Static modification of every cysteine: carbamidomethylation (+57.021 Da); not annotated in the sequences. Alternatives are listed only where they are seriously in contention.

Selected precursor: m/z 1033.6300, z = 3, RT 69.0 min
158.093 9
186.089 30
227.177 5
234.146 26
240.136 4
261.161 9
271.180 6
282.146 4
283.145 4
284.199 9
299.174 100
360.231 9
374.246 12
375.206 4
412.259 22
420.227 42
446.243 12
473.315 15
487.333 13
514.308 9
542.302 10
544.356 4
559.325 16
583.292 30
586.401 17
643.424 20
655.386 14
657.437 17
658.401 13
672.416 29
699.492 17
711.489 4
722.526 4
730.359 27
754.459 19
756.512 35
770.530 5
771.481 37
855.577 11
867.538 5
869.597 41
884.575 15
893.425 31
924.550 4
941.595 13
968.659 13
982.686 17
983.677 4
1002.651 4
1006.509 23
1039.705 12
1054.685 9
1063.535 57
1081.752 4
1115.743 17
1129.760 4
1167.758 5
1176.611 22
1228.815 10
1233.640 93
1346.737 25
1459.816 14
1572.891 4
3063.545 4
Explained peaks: y2 234.146, y3 420.227, y4 583.292, y5 730.359, y6 893.425, y7 1006.509, y8 1063.535, y9 1176.611, y10 1233.640, y11 1346.737, y12 1459.816, y13 1572.891, b2 186.089, b3 299.174, b4 412.259, b5 559.325, b6 672.416, b7 771.481, b8 884.575, b9 941.595, b10 1054.685, b11 1167.758, y4-H2O++ 283.145, b3-NH3 282.146, b5-NH3 542.302, b6-NH3 655.386, b7-NH3 754.459, b8-NH3 867.538, b9-NH3 924.550, a2 158.093, a3 271.180, internal-II 227.177, internal-IF 261.161, internal-LGI 284.199, internal-FLV 360.231, internal-IIF 374.246, internal-IFLV 473.315, internal-IIFL 487.333
Matches: {"NAIIFLVLGILVFLILLGIGIYFYWSK": "very strong, 99%"}
Modified residues: none
Calculated mass: 3097.8388 Da
Precursor error: +9.5 ppm
Explained intensity: 73%
Bonds covered: 22 of 26
Taxon: Homo sapiens

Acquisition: Sample species: Homo sapiens. Protease for the digest: trypsin. Frag. method: HCD.